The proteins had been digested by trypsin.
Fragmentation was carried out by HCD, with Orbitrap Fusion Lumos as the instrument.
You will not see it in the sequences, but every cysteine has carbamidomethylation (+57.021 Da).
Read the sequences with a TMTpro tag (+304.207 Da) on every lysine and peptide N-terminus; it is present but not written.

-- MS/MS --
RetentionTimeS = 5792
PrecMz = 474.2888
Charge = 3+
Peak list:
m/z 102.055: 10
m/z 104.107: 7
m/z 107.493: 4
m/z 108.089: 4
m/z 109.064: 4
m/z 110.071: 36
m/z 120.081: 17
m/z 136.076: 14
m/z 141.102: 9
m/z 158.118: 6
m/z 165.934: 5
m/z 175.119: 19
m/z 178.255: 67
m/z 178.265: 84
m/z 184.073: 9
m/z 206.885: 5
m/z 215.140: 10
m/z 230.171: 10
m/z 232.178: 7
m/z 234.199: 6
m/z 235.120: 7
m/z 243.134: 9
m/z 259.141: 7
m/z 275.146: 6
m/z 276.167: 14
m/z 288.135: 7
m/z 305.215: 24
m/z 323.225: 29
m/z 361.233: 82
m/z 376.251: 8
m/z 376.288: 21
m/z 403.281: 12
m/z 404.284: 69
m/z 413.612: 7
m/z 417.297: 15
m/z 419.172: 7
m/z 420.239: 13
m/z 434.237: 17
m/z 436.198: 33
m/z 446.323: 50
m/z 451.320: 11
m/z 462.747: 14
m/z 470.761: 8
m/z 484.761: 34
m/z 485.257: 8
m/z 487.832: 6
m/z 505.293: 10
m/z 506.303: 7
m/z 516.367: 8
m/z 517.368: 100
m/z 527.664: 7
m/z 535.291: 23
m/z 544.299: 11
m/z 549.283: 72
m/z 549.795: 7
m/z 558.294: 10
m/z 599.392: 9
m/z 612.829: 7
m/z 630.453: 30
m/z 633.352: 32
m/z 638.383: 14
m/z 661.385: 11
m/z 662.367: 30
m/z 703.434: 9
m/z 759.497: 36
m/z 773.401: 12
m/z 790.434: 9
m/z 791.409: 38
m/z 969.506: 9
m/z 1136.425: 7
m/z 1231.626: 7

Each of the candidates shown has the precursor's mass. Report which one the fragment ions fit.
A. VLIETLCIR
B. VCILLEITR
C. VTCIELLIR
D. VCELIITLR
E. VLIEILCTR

E fits best.

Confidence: near certain, 99%
Marked peaks: 102.055: immonium E, 175.119: y1, 259.141: y2-NH3, 275.146: y4++, 276.167: y2, 305.215: tag ion, 376.288: a1, 404.284: b1, 419.172: y3-NH3, 436.198: y3, 517.368: b2, 549.283: y4, 630.453: b3, 662.367: y5, 759.497: b4, 773.401: y6-H2O, 791.409: y6